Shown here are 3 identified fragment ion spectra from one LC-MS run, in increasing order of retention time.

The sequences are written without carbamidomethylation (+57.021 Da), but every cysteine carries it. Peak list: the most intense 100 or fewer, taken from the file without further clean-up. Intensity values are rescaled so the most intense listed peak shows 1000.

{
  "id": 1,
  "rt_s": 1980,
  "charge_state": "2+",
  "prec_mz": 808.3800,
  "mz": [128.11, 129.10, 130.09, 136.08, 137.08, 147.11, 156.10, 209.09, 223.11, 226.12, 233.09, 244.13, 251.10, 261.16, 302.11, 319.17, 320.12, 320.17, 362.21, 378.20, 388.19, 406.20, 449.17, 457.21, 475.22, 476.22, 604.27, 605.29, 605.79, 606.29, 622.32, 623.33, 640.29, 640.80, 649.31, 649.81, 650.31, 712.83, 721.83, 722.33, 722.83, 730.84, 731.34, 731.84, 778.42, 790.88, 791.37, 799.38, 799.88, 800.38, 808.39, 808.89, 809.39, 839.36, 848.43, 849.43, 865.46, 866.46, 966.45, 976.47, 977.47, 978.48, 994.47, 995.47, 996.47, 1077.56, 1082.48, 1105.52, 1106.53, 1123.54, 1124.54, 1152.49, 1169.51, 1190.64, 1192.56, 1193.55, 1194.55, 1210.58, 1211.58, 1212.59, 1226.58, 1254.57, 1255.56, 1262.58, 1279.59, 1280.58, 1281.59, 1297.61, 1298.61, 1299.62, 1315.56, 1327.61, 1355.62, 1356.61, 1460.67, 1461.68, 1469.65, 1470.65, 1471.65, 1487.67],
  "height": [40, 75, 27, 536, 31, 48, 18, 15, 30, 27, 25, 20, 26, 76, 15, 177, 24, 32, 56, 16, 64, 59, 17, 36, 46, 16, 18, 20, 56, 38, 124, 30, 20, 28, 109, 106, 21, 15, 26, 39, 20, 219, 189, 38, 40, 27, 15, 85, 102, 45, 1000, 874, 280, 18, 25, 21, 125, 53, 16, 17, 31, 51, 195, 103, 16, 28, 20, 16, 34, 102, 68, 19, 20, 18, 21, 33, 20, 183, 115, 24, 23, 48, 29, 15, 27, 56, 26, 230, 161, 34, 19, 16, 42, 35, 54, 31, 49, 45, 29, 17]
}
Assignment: [+42.0106]-LYSSEESRPYTNK - almost certain, 99%
Monoisotopic mass: 1614.7526 Da
Order not fixed by the main ion series: P9-Y10
Identified fragments:
- 147.11: y1
- 261.16: y2
- 362.21: y3
- 622.32: y5
- 778.42: y6
- 865.46: y7
- 1123.54: y9
- 1210.58: y10
- 605.79: y10++
- 1297.61: y11
- 649.31: y11++
- 1460.67: y12
- 730.84: y12++
- 156.10: b1
- 319.17: b2
- 406.20: b3
- 1254.57: b10
- 1355.62: b11
- 1469.65: b12
- 129.10: y1-H2O
- 130.09: y1-NH3
- 244.13: y2-NH3
- 605.29: y5-NH3
- 848.43: y7-NH3
- 977.47: y8-NH3
- 1105.52: y9-H2O
- 1192.56: y10-H2O
- 1193.55: y10-NH3
- 1279.59: y11-H2O
- 1280.58: y11-NH3
- 640.29: y11-H2O++
- 640.80: y11-NH3++
- 721.83: y12-H2O++
- 388.19: b3-H2O
- 475.22: b4-H2O
- 604.27: b5-H2O
- 128.11: a1
- 378.20: a3
- 1226.58: a10
- 799.38: prec-H2O++
- 808.39: prec++
- 223.11: internal-YS-CO
- 233.09: internal-YS-H2O
- 251.10: internal-YS
- 476.22: internal-PYTN
- 136.08: immonium Y
- 137.08: immonium Y isotope
- 320.17: b2 isotope
- 606.29: y10++ isotope
- 623.33: y5 isotope
- 649.81: y11++ isotope
- 650.31: y11++ 2nd isotope
- 722.33: y12-H2O++ isotope
- 722.83: y12-H2O++ 2nd isotope
- 731.34: y12++ isotope
- 731.84: y12++ 2nd isotope
- 799.88: prec-H2O++ isotope
- 800.38: prec-H2O++ 2nd isotope
- 808.89: prec++ isotope
- 809.39: prec++ 2nd isotope
- 849.43: y7-NH3 isotope
- 866.46: y7 isotope
- 1124.54: y9 isotope
- 1194.55: y10-NH3 isotope
- 1211.58: y10 isotope
- 1212.59: y10 2nd isotope
- 1255.56: b10 isotope
- 1298.61: y11 isotope
- 1299.62: y11 2nd isotope
- 1356.61: b11 isotope
- 1461.68: y12 isotope
- 1470.65: b12 isotope
- 1471.65: b12 2nd isotope

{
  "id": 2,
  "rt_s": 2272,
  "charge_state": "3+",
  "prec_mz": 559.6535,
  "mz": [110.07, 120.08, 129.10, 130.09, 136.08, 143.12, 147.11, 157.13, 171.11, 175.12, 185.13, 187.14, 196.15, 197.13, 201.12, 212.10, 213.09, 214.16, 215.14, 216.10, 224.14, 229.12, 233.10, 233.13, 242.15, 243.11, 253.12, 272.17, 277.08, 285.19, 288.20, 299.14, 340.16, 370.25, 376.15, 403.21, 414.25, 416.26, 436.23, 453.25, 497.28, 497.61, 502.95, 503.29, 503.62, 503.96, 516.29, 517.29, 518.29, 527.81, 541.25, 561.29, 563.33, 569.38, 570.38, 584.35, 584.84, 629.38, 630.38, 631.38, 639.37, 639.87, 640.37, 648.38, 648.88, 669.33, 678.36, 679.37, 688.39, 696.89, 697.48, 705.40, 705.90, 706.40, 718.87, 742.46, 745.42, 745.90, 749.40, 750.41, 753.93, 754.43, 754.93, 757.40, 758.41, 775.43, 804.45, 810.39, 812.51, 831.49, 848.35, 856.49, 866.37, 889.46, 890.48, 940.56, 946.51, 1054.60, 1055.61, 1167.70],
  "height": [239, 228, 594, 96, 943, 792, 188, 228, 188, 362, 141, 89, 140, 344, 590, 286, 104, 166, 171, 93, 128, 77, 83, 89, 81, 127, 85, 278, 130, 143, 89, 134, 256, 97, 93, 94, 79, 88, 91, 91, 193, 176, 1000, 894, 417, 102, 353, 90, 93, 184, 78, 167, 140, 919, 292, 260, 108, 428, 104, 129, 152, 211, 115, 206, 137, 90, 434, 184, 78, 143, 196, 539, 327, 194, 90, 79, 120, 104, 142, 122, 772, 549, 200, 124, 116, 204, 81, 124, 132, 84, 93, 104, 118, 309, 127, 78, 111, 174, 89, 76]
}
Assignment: GIPNQLNQDKPALLR - almost certain, 99%
Monoisotopic mass: 1675.9370 Da
Order not fixed by the main ion series: G1-I2, P11-L13
Identified fragments:
- 175.12: y1
- 288.20: y2
- 569.38: y5
- 285.19: y5++
- 697.48: y6
- 812.51: y7
- 940.56: y8
- 1054.60: y9
- 527.81: y9++
- 1167.70: y10
- 584.35: y10++
- 648.38: y11++
- 705.40: y12++
- 753.93: y13++
- 502.95: y13+++
- 171.11: b2
- 639.37: y11-H2O++
- 639.87: y11-NH3++
- 696.89: y12-NH3++
- 745.42: y13-NH3++
- 143.12: a2
- 340.16: internal-PNQ
- 453.25: internal-IPNQ
- 503.29: y13+++ isotope
- 503.62: y13+++ 2nd isotope
- 503.96: y13+++ 3rd isotope
- 570.38: y5 isotope
- 640.37: y11-NH3++ isotope
- 705.90: y12++ isotope
- 706.40: y12++ 2nd isotope
- 754.43: y13++ isotope
- 754.93: y13++ 2nd isotope
- 1055.61: y9 isotope

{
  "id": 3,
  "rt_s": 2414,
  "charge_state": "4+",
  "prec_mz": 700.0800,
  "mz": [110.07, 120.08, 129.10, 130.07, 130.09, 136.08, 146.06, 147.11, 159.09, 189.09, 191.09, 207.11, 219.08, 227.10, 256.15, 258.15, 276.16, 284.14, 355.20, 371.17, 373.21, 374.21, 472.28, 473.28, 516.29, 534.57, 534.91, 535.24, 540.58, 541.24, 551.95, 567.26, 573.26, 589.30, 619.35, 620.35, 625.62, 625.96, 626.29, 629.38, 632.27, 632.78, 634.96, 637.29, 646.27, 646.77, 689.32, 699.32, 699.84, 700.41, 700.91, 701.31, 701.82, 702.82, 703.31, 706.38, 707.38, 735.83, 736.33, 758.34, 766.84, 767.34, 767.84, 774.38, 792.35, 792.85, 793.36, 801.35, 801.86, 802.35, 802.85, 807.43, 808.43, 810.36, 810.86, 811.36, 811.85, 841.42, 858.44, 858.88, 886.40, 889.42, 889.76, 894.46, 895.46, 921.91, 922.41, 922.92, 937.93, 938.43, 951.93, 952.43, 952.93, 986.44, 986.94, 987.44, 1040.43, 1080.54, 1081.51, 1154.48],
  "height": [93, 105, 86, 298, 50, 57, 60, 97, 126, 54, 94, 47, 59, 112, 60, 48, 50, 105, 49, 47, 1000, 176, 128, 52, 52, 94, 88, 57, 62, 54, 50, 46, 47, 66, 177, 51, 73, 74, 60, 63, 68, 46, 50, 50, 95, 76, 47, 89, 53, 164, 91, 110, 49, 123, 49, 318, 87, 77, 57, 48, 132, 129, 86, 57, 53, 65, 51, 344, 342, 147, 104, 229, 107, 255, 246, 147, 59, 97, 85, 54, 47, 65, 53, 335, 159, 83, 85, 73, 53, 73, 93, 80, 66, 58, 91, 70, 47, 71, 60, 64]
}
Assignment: MSSEMHSLHNHLQSPWSTSFVPEK with an M+1 precursor - highly likely, 90%
Monoisotopic mass: 2795.2796 Da
Order not fixed by the main ion series: M1-S2, S3-H9
Identified fragments:
- 147.11: y1
- 276.16: y2
- 373.21: y3
- 472.28: y4
- 619.35: y5
- 706.38: y6
- 807.43: y7
- 894.46: y8
- 1080.54: y9
- 589.30: y10++
- 219.08: b2
- 1040.43: b9
- 1154.48: b10
- 646.27: b11++
- 702.82: b12++
- 766.84: b13++
- 810.36: b14++
- 540.58: b14+++
- 858.88: b15++
- 951.93: b16++
- 634.96: b16+++
- 129.10: y1-H2O
- 130.09: y1-NH3
- 258.15: y2-H2O
- 130.07: y2-NH3++
- 355.20: y3-H2O
- 758.34: b13-NH3++
- 801.35: b14-H2O++
- 986.44: b17-H2O++
- 986.94: b17-NH3++
- 191.09: a2
- 189.09: internal-ST
- 227.10: internal-PE
- 256.15: internal-PW-CO
- 284.14: internal-PW
- 371.17: internal-SPW
- 110.07: immonium H
- 120.08: immonium F
- 159.09: immonium W
- 374.21: y3 isotope
- 473.28: y4 isotope
- 620.35: y5 isotope
- 646.77: b11++ isotope
- 707.38: y6 isotope
- 767.34: b13++ isotope
- 767.84: b13++ 2nd isotope
- 801.86: b14-H2O++ isotope
- 802.35: b14-H2O++ 2nd isotope
- 802.85: b14-H2O++ 3rd isotope
- 808.43: y7 isotope
- 810.86: b14++ isotope
- 811.36: b14++ 2nd isotope
- 895.46: y8 isotope
- 952.43: b16++ isotope
- 952.93: b16++ 2nd isotope
- 987.44: b17-NH3++ isotope

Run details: Sample organism: Homo sapiens. Peptides were generated by digestion with trypsin. Ions fragmented via HCD.